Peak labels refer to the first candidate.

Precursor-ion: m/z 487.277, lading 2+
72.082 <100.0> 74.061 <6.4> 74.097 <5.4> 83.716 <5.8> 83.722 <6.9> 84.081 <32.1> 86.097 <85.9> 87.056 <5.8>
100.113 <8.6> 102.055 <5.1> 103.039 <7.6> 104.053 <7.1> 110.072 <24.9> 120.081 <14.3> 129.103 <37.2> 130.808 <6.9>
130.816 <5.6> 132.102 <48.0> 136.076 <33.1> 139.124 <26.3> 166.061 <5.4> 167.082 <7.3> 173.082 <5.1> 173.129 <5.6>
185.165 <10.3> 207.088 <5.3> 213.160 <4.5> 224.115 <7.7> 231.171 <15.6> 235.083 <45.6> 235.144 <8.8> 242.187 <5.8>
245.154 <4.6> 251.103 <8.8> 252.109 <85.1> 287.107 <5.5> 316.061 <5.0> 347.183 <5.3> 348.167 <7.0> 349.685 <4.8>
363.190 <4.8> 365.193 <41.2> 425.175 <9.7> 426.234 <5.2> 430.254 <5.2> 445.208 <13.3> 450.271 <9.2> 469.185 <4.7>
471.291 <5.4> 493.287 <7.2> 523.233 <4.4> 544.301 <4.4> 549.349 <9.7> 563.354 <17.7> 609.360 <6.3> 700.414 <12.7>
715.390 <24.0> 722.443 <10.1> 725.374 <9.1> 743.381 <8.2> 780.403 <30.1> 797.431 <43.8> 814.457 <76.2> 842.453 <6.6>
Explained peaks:
132.102 y1+ +L
231.171 y2+ +V
609.360 y5+ +KSY
722.443 y6+ +I
430.254 y7++ +H
252.109 b2+ +NH
365.193 b3+ +I
493.287 b4+ +K
743.381 b6+ +SY
842.453 b7+ +V
213.160 y2-H2O+
235.083 b2-NH3+
347.183 b3-H2O+
348.167 b3-NH3+
725.374 b6-H2O+
363.190 b6-H2O++
87.056 a1+
224.115 a2+
715.390 a6+
814.457 a7+
242.187 int. IK
251.103 int. SY
72.082 imm(V)
84.081 imm(K-NH3)
86.097 imm(L/I)
110.072 imm(H)
136.076 imm(Y)
Candidate: NHIKSYVL
ID confidence: 99%
Theoretical neutral mass: 972.5393 Da
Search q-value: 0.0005
Protein's organism: Homo sapiens
Measured neutral mass: 972.539 Da

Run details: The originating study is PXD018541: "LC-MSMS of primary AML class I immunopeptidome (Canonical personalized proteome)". Origin (species): Homo sapiens. The study sought tumor-specific antigens for an anti-leukemia vaccine by deep profiling of MHC class I-presented peptides from primary acute myeloid leukemia samples of 19 patients. Immunopeptidomes were searched against personalized canonical proteomes derived from each patient's RNA sequencing. One patient sample was expanded as a xenograft tumor in immunodeficient mice. Sample details: material: leukemic blasts; clinical group: acute myeloid leukemia; extract: MHC class I peptides. The experiment did not involve protease digestion of the sample. The instrument was Q Exactive HF.